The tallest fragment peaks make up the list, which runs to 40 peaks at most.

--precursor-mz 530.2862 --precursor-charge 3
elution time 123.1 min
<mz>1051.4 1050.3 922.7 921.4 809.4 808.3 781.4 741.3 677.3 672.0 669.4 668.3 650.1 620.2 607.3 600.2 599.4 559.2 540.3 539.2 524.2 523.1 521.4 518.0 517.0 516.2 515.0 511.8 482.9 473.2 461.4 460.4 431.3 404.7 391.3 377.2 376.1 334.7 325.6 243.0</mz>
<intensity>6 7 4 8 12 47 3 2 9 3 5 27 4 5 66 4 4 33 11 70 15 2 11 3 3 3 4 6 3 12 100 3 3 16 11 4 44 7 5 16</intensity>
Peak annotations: 376.1 [y1+ +K[TMT6plex]], 539.2 [y2+ +Y], 668.3 [y3+ +E], 334.7 [y3++], 781.4 [y4+ +L], 391.3 [y4++], 620.2 [b3+ +[TMT6plex]-DFQ], 677.3 [b4+ +G], 808.3 [b5+ +M], 404.7 [b5++], 921.4 [b6+ +L], 461.4 [b6++], 1050.3 [b7+ +E], 607.3 [b8++ +Y], 524.2 [parent-H2O+++], 377.2 [y1+ isotope], 540.3 [y2+ isotope], 669.4 [y3+ isotope], 809.4 [b5+ isotope]
Suggested sequence: [TMT6plex]-DFQGMLEYK[TMT6plex] (high)
Error: -0.3 ppm; Explained intensity: 78%; Bond coverage: 6 of 8; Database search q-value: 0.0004; Neutral mass: 1587.837 Da; Order taken from the database: D1-Q3

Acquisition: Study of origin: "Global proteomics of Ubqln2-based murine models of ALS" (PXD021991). The study covers Homo sapiens and Mus musculus. Sample conditions: material: hippocampus; tmt channels: Ubqln2 knockout and wild type littermates mixed; method: TMT10-plex SPS-MS3, Orbitrap Fusion; fraction: 10. The proteins underwent trypsin digestion. Dissociation method: CID. Low-resolution MS/MS; allow 0.5 m/z on fragment masses.